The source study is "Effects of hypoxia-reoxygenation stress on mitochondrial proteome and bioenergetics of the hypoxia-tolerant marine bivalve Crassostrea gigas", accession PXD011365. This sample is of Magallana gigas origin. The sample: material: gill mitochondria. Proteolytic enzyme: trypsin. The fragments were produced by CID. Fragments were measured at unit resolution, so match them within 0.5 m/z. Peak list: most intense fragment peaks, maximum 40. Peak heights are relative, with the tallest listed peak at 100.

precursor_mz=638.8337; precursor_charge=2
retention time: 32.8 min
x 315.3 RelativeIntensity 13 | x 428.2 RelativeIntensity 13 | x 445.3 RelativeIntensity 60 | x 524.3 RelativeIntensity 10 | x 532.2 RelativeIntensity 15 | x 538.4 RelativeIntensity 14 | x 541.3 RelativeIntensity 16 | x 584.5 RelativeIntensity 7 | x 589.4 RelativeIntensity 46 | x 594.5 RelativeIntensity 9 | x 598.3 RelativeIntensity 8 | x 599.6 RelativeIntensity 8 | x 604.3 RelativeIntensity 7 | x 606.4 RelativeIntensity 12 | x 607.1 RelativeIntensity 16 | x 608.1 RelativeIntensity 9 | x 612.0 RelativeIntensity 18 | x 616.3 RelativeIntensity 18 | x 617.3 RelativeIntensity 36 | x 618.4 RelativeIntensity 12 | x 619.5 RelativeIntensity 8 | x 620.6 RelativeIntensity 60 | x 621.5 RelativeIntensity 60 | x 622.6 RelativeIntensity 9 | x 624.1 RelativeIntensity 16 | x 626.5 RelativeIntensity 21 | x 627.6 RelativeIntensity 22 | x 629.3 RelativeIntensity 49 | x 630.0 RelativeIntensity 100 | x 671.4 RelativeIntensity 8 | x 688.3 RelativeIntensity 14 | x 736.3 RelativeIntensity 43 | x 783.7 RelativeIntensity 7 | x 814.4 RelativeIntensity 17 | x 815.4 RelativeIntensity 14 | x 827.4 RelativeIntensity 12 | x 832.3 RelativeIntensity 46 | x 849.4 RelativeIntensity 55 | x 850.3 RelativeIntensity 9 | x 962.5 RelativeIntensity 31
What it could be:
#1 SNIILM(+15.99)GSPGSGK | confident
Formula: C53H93N15O19S | Calculated mass: 1275.6493 Da | Precursor error: +2.8 ppm | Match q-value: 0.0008 | Measured neutral mass: 1275.653 Da | Stretches of unproven order: S1-N2, P9-K13
Marked peaks:
- 315.3: b3
- 428.2: b4
- 445.3: y5
- 524.3: b5-NH3
- 532.2: y6
- 538.4: y11 2+
- 541.3: b5
- 589.4: y7
- 630.0: p-H2O 2+
- 688.3: b6
- 736.3: y8
- 814.4: b8-H2O
- 832.3: b8
- 849.4: y9
- 850.3: y9 13C
- 962.5: y10